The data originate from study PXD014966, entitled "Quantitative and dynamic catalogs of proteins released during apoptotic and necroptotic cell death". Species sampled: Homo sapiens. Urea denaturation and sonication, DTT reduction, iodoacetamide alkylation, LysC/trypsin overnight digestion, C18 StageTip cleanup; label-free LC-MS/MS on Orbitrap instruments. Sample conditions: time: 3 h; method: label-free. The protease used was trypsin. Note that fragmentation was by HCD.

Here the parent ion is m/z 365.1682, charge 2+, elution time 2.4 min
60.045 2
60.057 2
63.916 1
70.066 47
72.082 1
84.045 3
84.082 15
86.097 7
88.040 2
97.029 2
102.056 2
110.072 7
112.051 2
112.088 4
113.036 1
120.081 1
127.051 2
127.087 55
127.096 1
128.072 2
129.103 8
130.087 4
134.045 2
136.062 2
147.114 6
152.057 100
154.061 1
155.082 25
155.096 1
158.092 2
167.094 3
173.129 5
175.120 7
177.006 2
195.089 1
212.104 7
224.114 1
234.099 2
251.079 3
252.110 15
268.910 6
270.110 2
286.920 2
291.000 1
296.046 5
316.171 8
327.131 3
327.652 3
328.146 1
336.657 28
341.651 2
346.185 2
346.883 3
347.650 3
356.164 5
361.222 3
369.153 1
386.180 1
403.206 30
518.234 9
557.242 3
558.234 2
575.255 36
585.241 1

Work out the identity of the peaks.
ion	m/z
immonium P	70.066
immonium D	88.040
immonium R-NH3	112.088
a2	127.087
b2	155.082
y1-NH3	158.092
y1	175.120
b3	212.104
int. PGD	270.110
b4	327.131
y7-H2O++	327.652
y7-NH3++	328.146
y7++	336.657
y3	346.185
prec-H2O++	356.164
y4-NH3	386.180
y4	403.206
y5	518.234
y6-H2O	557.242
y6-NH3	558.234
y6	575.255

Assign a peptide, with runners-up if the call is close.
GPGDGGNR
Match confidence: 99%